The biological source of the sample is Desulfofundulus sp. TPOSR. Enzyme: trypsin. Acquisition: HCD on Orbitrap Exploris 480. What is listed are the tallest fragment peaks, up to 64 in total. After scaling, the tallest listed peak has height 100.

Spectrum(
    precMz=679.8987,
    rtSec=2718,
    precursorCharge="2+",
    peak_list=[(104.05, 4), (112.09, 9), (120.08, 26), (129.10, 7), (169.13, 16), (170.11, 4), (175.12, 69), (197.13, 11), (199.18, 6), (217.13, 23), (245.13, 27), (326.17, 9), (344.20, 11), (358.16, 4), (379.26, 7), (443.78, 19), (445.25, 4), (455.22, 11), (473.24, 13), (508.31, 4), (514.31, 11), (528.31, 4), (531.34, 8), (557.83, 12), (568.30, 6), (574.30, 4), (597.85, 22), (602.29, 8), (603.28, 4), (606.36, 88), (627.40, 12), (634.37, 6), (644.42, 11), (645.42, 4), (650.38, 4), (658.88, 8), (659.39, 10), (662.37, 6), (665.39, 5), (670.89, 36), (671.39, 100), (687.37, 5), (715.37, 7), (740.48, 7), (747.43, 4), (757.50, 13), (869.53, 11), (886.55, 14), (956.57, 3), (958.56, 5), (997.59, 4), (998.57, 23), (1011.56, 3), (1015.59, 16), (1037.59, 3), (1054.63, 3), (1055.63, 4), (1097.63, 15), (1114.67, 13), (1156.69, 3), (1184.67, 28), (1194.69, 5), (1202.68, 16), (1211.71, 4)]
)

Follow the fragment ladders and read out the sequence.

From precursor m/z 679.8987 and charge 2+, the neutral mass comes to 1357.783 Da.

y-ion series, C-terminus onward, starting at 19.018 (water plus a proton):
y1 175.12: +156.10 = R
y? 531.34: +356.22 = a gap (residues unknown)
y? 644.42: +113.08 = L/I
y? 757.50: +113.08 = L/I
y? 886.55: +129.05 = E
y? 1015.59: +129.04 = E
y? 1114.67: +99.08 = V
y? 1211.71: +97.04 = P
Mass difference, last y ion to MH+: 147.08 = F

For the b series, read from the N-terminus and start from a proton (1.007):
b2 245.13: +244.12 = a gap consistent with F + P, or L/I + M
b3 344.20: +99.07 = V
b4 473.24: +129.04 = E
b5 602.29: +129.05 = E
b6 715.37: +113.08 = L/I
b? 1184.67: +469.30 = a gap (residues unknown)
From the last b ion to the whole peptide (MH+ - H2O): 156.11 = R

Reading, N- to C-terminus: FPVEELL<356.22>R (unresolved stretches are given as masses). Read L as L or I.

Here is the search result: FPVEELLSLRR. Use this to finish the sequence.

- SLR: calculated 356.217, observed 356.22
Peptide mass: 1357.772 Da (calculated).

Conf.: 99%
What each peak is: immonium R-NH3 = 112.09; immonium F = 120.08; internal PV-CO = 169.13; y1 = 175.12; internal PV = 197.13; a2 = 217.13; b2 = 245.13; internal PVE = 326.17; b3 = 344.20; internal VEE = 358.16; y6++ = 379.26; y7++ = 443.78; a4 = 445.25; internal PVEE = 455.22; b4 = 473.24; y8++ = 508.31; y4-NH3 = 514.31; y4 = 531.34; y9++ = 557.83; internal PVEEL = 568.30; y10-NH3++ = 597.85; b5 = 602.29; y10++ = 606.36; y5-NH3 = 627.40; y5 = 644.42; precursor-H2O++ = 670.89; precursor-NH3++ = 671.39; b6 = 715.37; y6-NH3 = 740.48; y6 = 757.50; y7-NH3 = 869.53; y7 = 886.55; y8-H2O = 997.59; y8-NH3 = 998.57; y8 = 1015.59; y9-NH3 = 1097.63; y9 = 1114.67; b10 = 1184.67; y10-NH3 = 1194.69; y10 = 1211.71